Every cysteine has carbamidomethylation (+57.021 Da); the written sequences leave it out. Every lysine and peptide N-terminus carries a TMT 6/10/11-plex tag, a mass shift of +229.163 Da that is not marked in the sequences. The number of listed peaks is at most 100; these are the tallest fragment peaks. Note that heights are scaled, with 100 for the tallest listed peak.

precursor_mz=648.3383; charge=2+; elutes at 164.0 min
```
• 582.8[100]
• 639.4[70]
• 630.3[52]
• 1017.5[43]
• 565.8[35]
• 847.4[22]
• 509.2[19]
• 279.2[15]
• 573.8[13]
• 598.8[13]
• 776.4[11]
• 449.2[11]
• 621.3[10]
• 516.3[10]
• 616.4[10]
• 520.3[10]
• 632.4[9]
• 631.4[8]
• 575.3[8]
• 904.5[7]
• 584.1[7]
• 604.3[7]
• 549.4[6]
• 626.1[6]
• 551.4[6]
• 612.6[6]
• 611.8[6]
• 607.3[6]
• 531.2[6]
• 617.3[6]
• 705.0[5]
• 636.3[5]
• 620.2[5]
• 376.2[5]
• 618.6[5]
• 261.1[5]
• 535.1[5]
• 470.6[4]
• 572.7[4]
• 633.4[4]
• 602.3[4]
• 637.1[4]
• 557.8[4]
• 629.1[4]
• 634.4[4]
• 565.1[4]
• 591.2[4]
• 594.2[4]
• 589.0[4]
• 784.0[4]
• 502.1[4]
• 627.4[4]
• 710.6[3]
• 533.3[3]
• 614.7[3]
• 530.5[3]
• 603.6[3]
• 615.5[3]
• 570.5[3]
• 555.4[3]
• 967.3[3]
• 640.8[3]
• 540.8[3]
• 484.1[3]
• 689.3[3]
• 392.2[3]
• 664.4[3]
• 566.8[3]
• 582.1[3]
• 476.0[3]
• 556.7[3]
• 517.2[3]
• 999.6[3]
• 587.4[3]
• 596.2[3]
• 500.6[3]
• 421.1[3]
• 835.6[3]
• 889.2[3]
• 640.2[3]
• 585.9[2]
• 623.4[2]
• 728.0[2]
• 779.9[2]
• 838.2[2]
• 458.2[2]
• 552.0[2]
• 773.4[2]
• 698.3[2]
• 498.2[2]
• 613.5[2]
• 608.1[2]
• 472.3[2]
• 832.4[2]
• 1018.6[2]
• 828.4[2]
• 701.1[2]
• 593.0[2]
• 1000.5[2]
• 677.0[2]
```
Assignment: VSDTGSAGLM[Oxidation]L
Reliability: 0.99
Error: -1.6 ppm; Share of listed intensity explained: 31%; Protein: Protein disulfide-isomerase A3 (Pdia3, P11598); Peptide ends: one end was not made by the enzyme
Labelled peaks: 279.2 y2, 392.2 y3, 449.2 y4, 520.3 y5, 604.3 a4, 607.3 y6, 608.1 y6 isotope, 632.4 b4, 633.4 b4 isotope, 639.4 precursor-H2O++, 664.4 y7, 689.3 b5, 776.4 b6, 847.4 b7, 904.5 b8, 999.6 b9-H2O, 1000.5 b9-H2O isotope, 1017.5 b9, 1018.6 b9 isotope

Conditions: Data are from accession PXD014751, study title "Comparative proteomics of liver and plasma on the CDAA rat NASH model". organism=Rattus norvegicus. Conditions of this sample: strain: Han Wistar (RjHan:WI); time: 12 weeks on diet; diet: CDAA and CSAA animals mixed in one TMT plex. Proteins were proteolysed with trypsin. MS instrument: Orbitrap Fusion Lumos | fragmentation: CID. Fragments were measured at unit resolution, so match them within 0.5 m/z.